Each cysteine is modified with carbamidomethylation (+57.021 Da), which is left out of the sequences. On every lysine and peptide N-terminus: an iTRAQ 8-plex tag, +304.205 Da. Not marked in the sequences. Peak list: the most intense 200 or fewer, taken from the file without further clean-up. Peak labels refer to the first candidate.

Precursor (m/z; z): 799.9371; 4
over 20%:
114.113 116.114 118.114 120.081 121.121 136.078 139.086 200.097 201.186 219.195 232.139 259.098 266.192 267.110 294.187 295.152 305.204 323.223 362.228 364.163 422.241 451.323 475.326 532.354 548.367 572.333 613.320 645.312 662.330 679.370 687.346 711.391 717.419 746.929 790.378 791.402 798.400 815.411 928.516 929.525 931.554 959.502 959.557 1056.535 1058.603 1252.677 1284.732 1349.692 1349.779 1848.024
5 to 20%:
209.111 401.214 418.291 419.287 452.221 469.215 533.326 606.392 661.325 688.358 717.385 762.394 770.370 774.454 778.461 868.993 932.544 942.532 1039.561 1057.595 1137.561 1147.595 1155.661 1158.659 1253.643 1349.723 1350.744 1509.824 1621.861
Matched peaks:
572.33 → y4
687.35 → y5
815.41 → y6
928.52 → y7
1252.68 → y10
1349.72 → y11
362.23 → b1
475.33 → b2
717.42 → b5
959.56 → b7
1058.60 → b8
1155.66 → b9
1284.73 → b10
711.39 → b11^2
1848.02 → b15
295.15 → y2-17
942.53 → b7-17
931.55 → a7
364.16 → internal PEH
422.24 → internal VQPP
114.11 → reporter
116.11 → reporter
118.11 → reporter
121.12 → reporter
929.53 → y7 iso1
Putative peptide: GLGGQLEVPEHAQVQPPVQLQDLFHR (confidence 0.99)
PTMs: only the fixed ones | Calculated mass: 3195.7096 Da | Error: +3.0 ppm | Matched intensity: 45% | Cleavages seen: 14 of 25 | From protein: BEACH domain-containing protein (WDR81, A0ABI8AJJ9) | Position in protein: 745-770 | Taxon: Felis catus | Neutral mass: 3195.719 Da | Order not shown by the fragments: G3-Q5, L6-E7, A12-Q15, P17-Q19, L23-R26

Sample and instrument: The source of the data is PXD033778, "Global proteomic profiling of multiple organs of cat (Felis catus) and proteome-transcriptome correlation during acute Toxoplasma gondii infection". Species sampled: Felis catus. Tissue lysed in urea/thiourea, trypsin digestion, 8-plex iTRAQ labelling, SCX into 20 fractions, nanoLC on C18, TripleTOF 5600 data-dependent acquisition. The sample: time: 7 days post-infection. The peptides result from digestion with trypsin. Measured on TripleTOF 5600.